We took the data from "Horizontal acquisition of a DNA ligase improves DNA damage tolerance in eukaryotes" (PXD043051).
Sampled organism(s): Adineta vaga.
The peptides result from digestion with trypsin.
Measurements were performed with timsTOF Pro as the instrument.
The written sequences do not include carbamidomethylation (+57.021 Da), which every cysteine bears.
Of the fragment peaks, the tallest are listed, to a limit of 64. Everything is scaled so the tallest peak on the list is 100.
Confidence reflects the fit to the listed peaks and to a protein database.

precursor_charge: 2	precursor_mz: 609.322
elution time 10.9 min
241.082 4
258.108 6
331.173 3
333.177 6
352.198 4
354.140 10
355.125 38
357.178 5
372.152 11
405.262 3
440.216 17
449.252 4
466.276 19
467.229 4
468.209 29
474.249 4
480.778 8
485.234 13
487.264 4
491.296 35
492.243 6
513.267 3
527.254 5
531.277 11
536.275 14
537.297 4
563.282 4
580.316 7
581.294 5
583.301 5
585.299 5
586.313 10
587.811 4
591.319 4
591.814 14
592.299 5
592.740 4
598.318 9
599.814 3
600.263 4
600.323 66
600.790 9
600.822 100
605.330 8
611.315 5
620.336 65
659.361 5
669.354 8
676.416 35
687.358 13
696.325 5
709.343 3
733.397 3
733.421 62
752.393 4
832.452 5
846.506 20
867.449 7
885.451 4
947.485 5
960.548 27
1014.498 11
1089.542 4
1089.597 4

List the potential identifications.
QENLIESTRK, good, 90%

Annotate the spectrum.
m/z 241.082: b(2)-NH3
m/z 258.108: b(2)
m/z 354.140: b(3)-H2O
m/z 355.125: b(3)-NH3
m/z 357.178: int(ENL)
m/z 372.152: b(3)
m/z 467.229: b(4)-H2O
m/z 468.209: b(4)-NH3
m/z 480.778: y(8)^2
m/z 485.234: b(4)
m/z 491.296: y(4)
m/z 536.275: b(9)^2
m/z 580.316: b(5)-H2O
m/z 581.294: b(5)-NH3
m/z 598.318: b(5)
m/z 600.323: parent-H2O^2
m/z 600.822: parent-NH3^2
m/z 620.336: y(5)
m/z 733.421: y(6)
m/z 846.506: y(7)
m/z 960.548: y(8)
m/z 1089.597: y(9)

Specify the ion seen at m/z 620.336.
m/z 620.336 is identified as y(5), representing the last 5 residues (ESTRK), charge 1+.

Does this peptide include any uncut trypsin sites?
1 skipped, after R9.

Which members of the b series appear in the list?
b2, b3, b4, b5 and b9.